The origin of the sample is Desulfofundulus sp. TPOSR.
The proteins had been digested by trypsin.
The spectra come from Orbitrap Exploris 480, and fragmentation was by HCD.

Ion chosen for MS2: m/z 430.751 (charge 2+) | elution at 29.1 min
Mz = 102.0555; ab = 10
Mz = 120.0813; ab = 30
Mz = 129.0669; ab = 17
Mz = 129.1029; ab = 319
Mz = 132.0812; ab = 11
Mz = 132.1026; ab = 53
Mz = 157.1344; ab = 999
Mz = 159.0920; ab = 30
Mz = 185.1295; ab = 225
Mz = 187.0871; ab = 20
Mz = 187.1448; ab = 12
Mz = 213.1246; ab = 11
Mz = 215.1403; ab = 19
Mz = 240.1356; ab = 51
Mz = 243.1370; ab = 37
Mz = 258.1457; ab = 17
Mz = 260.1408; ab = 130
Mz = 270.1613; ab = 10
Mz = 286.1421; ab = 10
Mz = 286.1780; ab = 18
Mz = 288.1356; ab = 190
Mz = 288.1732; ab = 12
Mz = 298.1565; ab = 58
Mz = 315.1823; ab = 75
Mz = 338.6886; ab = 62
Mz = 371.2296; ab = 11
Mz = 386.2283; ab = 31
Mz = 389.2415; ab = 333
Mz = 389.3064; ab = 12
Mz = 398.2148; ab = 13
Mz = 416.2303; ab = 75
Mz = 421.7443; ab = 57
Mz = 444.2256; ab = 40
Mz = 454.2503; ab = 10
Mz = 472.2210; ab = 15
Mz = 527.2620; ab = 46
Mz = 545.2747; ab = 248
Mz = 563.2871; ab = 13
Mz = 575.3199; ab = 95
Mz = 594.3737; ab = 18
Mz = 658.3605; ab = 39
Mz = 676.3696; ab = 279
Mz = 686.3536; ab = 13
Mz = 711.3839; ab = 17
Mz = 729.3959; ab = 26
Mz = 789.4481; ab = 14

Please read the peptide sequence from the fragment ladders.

The precursor, m/z 430.751 with charge state 2+, has neutral mass 859.487 Da.

y ladder (C-terminus first), start = water + proton (19.018):
y1 132.1026: +113.0848 = L/I
y(n) 575.3199: +443.2173 = residues left unassigned
y(n) 676.3696: +101.0497 = T
y(n) 789.4481: +113.0785 = L/I
Remainder from the last y ion to MH+: 71.05 = A

b ladder from the N-terminus, baseline proton = 1.007:
b2 185.1295: +184.1222 = a gap that may be A + L/I (this step gives no order)
b3 286.1780: +101.0485 = T
b(n) 658.3605: +372.1825 = residues left unassigned
b(n) 729.3959: +71.0354 = A
From the end of the b ladder to the whole peptide (MH+, less water): 113.09 = L/I

Sequence with mass gaps: ALT[372.1825]AL. L = Leu or Ile.

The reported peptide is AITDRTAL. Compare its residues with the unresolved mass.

- DRT: calculated 372.176, observed 372.1825
Total: 859.476 Da calculated, 859.487 Da from the precursor.

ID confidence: 90%
Identified fragments:
132.1026,y1
575.3199,y5
676.3696,y6
338.6886,y6++
789.4481,y7
185.1295,b2
286.1780,b3
658.3605,b6
729.3959,b7
386.2283,y7-H2O++
711.3839,b7-H2O
157.1344,a2
421.7443,precursor-H2O++
187.1448,internal IT-CO
215.1403,internal IT
444.2256,internal DRTA